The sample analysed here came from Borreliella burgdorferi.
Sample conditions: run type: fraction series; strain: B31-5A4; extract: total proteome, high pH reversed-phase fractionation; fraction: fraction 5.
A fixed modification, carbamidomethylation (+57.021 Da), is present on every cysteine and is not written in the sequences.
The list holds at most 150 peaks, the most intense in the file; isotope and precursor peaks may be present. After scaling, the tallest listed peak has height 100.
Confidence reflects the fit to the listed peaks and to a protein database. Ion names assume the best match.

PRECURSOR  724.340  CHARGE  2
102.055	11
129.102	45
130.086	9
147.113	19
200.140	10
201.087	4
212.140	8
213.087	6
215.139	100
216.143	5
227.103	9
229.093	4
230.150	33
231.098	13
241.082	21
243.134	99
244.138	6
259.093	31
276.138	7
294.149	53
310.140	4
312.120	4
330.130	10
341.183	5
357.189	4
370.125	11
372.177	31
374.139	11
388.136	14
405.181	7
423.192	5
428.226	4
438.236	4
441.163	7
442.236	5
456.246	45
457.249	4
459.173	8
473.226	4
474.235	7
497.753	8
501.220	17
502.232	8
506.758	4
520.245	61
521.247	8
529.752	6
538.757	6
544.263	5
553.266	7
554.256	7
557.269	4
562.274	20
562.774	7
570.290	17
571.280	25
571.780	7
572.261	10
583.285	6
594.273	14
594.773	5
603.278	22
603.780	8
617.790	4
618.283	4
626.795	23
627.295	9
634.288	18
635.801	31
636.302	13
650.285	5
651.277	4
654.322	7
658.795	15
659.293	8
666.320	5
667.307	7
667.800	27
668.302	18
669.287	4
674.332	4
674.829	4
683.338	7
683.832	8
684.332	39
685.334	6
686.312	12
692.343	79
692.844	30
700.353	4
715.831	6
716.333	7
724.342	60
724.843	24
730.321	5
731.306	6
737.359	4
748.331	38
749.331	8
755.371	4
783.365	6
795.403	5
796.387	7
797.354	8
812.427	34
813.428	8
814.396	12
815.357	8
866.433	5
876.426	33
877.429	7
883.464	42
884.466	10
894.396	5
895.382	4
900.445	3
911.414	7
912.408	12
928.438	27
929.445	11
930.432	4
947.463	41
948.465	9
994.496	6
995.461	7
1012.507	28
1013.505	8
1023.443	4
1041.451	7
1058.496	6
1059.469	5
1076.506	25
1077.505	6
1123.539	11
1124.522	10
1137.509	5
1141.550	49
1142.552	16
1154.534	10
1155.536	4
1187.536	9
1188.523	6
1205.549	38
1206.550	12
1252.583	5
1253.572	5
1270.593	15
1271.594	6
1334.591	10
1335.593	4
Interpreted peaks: imm E = 102.055; y1-H2O = 129.102; y1-NH3 = 130.086; y1 = 147.113; int AK = 200.140; int EA = 201.087; a2 = 215.139; a2 iso1 = 216.143; int PE = 227.103; int NN = 229.093; y2-CH4SO = 230.150; int EE-CO = 231.098; int EE-H2O = 241.082; b2 = 243.134; b2 iso1 = 244.138; int EE = 259.093; y2-H2O = 276.138; y2 = 294.149; int EEA-H2O = 312.120; int EEA = 330.130; int KNN = 357.189; int EEE-H2O = 370.125; b3 = 372.177; int PEM[Oxidation] = 374.139; int EEE = 388.136; y3-H2O = 405.181; y3 = 423.192; int AKNN = 428.226; y8-CH4SO++ = 442.236; y4-CH4SO = 456.246; y4-CH4SO iso1 = 457.249; int EEEA = 459.173; a4 = 473.226; y8++ = 474.235; b4 = 501.220; y4-H2O = 502.232; y9-CH4SO++ = 506.758; y4 = 520.245; y4 iso1 = 521.247; y9-H2O++ = 529.752; y9++ = 538.757; a5 = 544.263; y5-CH4SO = 570.290; y10-CH4SO++ = 571.280; y10-CH4SO++ iso1 = 571.780; b5 = 572.261; y10-H2O++ = 594.273; y10-H2O++ iso1 = 594.773; y10++ = 603.278; y10++ iso1 = 603.780; y5 = 634.288; y11-CH4SO++ = 635.801; y11-CH4SO++ iso1 = 636.302; y11-H2O++ = 658.795; y11-H2O++ iso1 = 659.293; y11++ = 667.800; y11++ iso1 = 668.302; y6-CH4SO = 684.332; y6-CH4SO iso1 = 685.334; parent-CH4SO++ = 692.343; parent-CH4SO++ iso1 = 692.844; b6 = 700.353; parent-NH3++ = 715.831; parent-NH3++ iso1 = 716.333; parent++ = 724.342; parent++ iso1 = 724.843; y6-H2O = 730.321; y6-NH3 = 731.306; y6 = 748.331; y6 iso1 = 749.331; b7-H2O = 796.387; y7-CH4SO = 812.427; y7-CH4SO iso1 = 813.428; b7 = 814.396; y7 = 876.426; y7 iso1 = 877.429; y8-CH4SO = 883.464; y8-CH4SO iso1 = 884.466; a8 = 900.445; b8-NH3 = 911.414; b8 = 928.438; b8 iso1 = 929.445; y8-NH3 = 930.432; y8 = 947.463; y8 iso1 = 948.465; y9-CH4SO = 1012.507; y9-CH4SO iso1 = 1013.505; y9-H2O = 1058.496; y9 = 1076.506; y9 iso1 = 1077.505; b10-NH3 = 1137.509; y10-CH4SO = 1141.550; y10-CH4SO iso1 = 1142.552; b10 = 1154.534; b10 iso1 = 1155.536; y10-H2O = 1187.536; y10-NH3 = 1188.523; y10 = 1205.549; y10 iso1 = 1206.550; y11-CH4SO = 1270.593; y11-CH4SO iso1 = 1271.594; y11 = 1334.591; y11 iso1 = 1335.593
Matches: {"IEEEAKNNPEM[Oxidation]K": "99%"}
Modified residues: oxidation on M11
Calculated mass: 1446.6661 Da
Share of listed intensity explained: 85%
Backbone bonds with an ion: 11 of 11
Observed mass: 1446.665 Da